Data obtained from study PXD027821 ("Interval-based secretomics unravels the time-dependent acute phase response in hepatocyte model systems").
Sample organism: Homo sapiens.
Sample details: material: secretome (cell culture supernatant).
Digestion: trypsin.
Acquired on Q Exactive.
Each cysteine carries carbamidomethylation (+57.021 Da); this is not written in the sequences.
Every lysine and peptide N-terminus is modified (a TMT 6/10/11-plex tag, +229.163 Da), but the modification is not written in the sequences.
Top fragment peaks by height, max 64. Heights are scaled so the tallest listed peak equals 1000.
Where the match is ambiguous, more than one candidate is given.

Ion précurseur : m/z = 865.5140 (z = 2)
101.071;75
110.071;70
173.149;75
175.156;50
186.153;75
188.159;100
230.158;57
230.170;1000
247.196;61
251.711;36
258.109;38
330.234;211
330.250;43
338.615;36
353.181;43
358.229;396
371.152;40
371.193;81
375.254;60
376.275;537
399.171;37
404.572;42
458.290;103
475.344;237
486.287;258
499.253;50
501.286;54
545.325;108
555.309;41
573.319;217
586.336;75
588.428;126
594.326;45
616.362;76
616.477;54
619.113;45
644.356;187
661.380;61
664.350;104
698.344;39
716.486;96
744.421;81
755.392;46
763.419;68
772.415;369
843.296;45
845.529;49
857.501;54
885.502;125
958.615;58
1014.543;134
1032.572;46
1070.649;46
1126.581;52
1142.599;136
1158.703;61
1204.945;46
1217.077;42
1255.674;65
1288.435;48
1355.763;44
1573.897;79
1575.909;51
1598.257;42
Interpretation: QQSAQLEQLVK
Estimated confidence: 0.99
Mods: only the fixed ones
Chemical formula: C70[13C]8H134N18[15N]2O23
Mass error: -0.3 ppm
Bond coverage: 10 of 10
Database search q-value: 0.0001
From protein: FYVE and coiled-coil domain-containing protein 1 (FYCO1, Q9BQS8)
Residues: 423-433
Observed mass: 1729.013 Da
Marked peaks: 101.071: imm. Q, 230.170: cleaved tag, 258.109: int EQ, 330.234: a1, 353.181: int QLE-H2O, 358.229: b1, 371.193: int QLE, 376.275: y1, 458.290: a2, 475.344: y2, 486.287: b2, 499.253: int QLEQ, 545.325: a3, 555.309: b3-H2O, 573.319: b3, 588.428: y3, 616.362: a4, 644.356: b4, 716.486: y4, 744.421: a5, 755.392: b5-NH3, 772.415: b5, 845.529: y5, 857.501: a6, 885.502: b6, 958.615: y6, 1014.543: b7, 1142.599: b8, 1255.674: b9, 1355.763: y10-NH3